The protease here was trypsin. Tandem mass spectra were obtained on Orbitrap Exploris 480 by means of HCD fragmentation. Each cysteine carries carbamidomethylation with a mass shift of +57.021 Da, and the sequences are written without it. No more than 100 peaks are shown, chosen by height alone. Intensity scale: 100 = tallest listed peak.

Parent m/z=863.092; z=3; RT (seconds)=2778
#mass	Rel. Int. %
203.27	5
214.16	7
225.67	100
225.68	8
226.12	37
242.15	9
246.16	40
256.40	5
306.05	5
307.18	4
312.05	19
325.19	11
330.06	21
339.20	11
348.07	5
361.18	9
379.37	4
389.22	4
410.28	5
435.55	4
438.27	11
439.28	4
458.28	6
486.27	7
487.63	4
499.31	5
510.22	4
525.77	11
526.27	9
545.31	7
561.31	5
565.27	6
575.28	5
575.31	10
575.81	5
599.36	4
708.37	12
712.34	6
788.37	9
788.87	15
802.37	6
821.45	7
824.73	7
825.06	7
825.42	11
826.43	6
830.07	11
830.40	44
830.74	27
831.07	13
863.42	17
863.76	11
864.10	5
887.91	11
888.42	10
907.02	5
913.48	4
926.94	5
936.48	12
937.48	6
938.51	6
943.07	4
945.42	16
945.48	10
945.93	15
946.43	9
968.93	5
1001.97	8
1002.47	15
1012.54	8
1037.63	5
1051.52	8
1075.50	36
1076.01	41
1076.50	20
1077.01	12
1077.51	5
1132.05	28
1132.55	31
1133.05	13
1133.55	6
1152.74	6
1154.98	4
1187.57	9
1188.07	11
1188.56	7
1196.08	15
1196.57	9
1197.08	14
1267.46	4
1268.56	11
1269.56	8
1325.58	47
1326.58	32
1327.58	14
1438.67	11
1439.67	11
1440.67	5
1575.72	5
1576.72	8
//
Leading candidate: VPQIFIDAQHIGGCDDLYALDAR (99%)
Molecular formula: C114H175N31O36S; Calculated monoisotopic mass: 2586.2537 Da; Share of listed intensity explained: 62%; Bond coverage: 17 of 22; Order not fixed by the main ion series: A8-Q9, G13-D15, A19-L20, A22-R23
Matched peaks:
246.16	y2
361.18	y3
545.31	y5
708.37	y6
821.45	y7
936.48	y8
1268.56	y11
1325.58	y12
1438.67	y13
1575.72	y14
788.37	y14^2
887.91	y16^2
945.42	y17^2
1001.97	y18^2
1075.50	y19^2
1132.05	y20^2
1196.08	y21^2
830.07	y22^3
325.19	b3
438.27	b4
1012.54	b9
575.31	b10^2
1187.57	y21-17^2
307.18	b3-18
410.28	a4
214.16	internal-QI-28
226.12	internal-PQ
242.15	internal-QI
339.20	internal-PQI
389.22	internal-QIF
486.27	internal-PQIF
599.36	internal-PQIFI
439.28	b4 isotope
575.81	b10^2 isotope
788.87	y14^2 isotope
888.42	y16^2 isotope
937.48	y8 isotope
945.93	y17^2 isotope
946.43	y17^2 2nd isotope
1002.47	y18^2 isotope
1076.01	y19^2 isotope
1076.50	y19^2 2nd isotope
1077.01	y19^2 3rd isotope
1132.55	y20^2 isotope
1133.05	y20^2 2nd isotope
1133.55	y20^2 3rd isotope
1188.07	y21-17^2 isotope
1188.56	y21-17^2 2nd isotope
1196.57	y21^2 isotope
1197.08	y21^2 2nd isotope
1269.56	y11 isotope
1326.58	y12 isotope
1327.58	y12 2nd isotope
1439.67	y13 isotope
1440.67	y13 2nd isotope
1576.72	y14 isotope